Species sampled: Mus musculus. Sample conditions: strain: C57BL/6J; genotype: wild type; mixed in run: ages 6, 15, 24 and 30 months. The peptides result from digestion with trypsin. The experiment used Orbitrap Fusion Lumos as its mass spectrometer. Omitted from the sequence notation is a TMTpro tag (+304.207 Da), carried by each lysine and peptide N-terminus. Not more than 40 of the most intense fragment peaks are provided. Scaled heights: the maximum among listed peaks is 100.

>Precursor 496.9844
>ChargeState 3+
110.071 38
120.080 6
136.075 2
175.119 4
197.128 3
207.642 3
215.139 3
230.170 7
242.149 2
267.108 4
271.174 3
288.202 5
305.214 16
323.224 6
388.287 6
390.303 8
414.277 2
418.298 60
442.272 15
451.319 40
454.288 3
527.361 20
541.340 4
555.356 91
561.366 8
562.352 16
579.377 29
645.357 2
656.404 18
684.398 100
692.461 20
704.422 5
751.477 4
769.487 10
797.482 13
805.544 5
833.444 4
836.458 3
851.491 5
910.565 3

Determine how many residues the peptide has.
It has 7 residues.

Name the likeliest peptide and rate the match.
LHEILQK
Assignment confidence: firm, 99%

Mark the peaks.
[(684.398, "b3"), (555.356, "b2"), (418.298, "b1"), (451.319, "y1"), (110.071, "H immonium"), (579.377, "y2"), (527.361, "a2"), (692.461, "y3"), (656.404, "a3"), (562.352, "y2-17"), (305.214, "whole tag"), (797.482, "b4"), (769.487, "a4"), (561.366, "y2-18"), (390.303, "a1"), (805.544, "y4"), (267.108, "int. HE"), (910.565, "b5"), (242.149, "int. LQ")]

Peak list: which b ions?
b1, b2, b3, b4 and b5.